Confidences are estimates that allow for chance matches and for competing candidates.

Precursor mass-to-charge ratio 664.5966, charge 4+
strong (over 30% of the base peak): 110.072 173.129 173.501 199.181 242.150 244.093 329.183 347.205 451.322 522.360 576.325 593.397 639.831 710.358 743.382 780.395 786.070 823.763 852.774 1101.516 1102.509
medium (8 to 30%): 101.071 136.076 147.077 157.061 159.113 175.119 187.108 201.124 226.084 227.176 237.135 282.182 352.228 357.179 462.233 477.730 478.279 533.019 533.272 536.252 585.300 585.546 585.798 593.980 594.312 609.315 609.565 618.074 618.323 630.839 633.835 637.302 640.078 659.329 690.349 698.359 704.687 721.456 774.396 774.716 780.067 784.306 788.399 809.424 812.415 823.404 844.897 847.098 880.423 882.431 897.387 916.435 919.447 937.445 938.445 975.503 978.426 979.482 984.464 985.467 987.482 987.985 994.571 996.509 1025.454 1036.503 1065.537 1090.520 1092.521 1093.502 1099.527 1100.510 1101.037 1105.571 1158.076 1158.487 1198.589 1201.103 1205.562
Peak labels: [(101.071, "imm Q"), (110.072, "imm H"), (159.113, "a2"), (175.119, "y1"), (187.108, "b2"), (282.182, "b3-H2O"), (329.183, "internal SLQ"), (347.205, "y3"), (462.233, "y4"), (478.279, "internal LQVH"), (576.325, "y7²⁺"), (593.980, "y12³⁺"), (594.312, "y12³⁺ M+1"), (618.074, "y18⁴⁺"), (618.323, "y18⁴⁺ M+1"), (630.839, "b11²⁺"), (633.835, "y8²⁺"), (639.831, "y19⁴⁺"), (640.078, "y19⁴⁺ M+1"), (698.359, "y9²⁺"), (710.358, "y15³⁺"), (743.382, "y16³⁺"), (786.070, "y17³⁺"), (812.415, "y11²⁺"), (823.763, "y18³⁺"), (852.774, "y19³⁺"), (987.985, "y14-NH3²⁺"), (996.509, "y14²⁺"), (1105.571, "y16-H2O²⁺")]
Peptide call: VSLQVHPDRVEEDQK[TMTpro]EDATR
How sure: very strong
Mass error: -0.4 ppm; Intensity explained: 40%; Cleavages seen: 14 of 19; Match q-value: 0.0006; Precursor neutral mass: 2654.357 Da

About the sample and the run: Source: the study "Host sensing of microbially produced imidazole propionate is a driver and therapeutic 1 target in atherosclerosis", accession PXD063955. The sample material stems from Mus musculus. The study tests whether the microbial metabolite imidazole propionate (ImP) drives atherosclerosis through the imidazoline-1 receptor in myeloid cells. Mouse bone marrow-derived macrophages and embryonic fibroblasts were treated in vitro with or without ImP (10 µM), with or without the receptor antagonist AGN192403, for 3 h, then analysed by proteomics and phosphoproteomics. Protease used: trypsin. Instrument used: Orbitrap Fusion. Fragmentation used: HCD.